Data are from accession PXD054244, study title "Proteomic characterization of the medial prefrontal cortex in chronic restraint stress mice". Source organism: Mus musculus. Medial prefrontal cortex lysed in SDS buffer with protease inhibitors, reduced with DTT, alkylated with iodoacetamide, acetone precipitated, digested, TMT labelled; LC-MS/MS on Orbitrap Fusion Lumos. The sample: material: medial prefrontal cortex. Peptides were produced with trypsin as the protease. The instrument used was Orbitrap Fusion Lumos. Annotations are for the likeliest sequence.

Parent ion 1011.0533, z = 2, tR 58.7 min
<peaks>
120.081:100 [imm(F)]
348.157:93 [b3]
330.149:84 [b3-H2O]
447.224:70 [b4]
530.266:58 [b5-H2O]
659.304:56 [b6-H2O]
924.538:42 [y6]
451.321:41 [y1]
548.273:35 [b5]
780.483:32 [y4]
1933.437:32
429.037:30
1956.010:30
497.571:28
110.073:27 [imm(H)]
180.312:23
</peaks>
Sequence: (ac)-ASFVTEVLAHSGSLEK(tmtpro)
Reliability: 0.90
Formula: C84[13C]7H146N20[15N]2O29
Precursor mass error: +5.9 ppm
Share of listed intensity explained: 82%
Source protein: Centromere/kinetochore protein zw10 homolog (Zw10, O54692)
Protein's organism: Mus musculus
Order taken from the database: A1-F3, E6-H10, S11-G12, S13-E15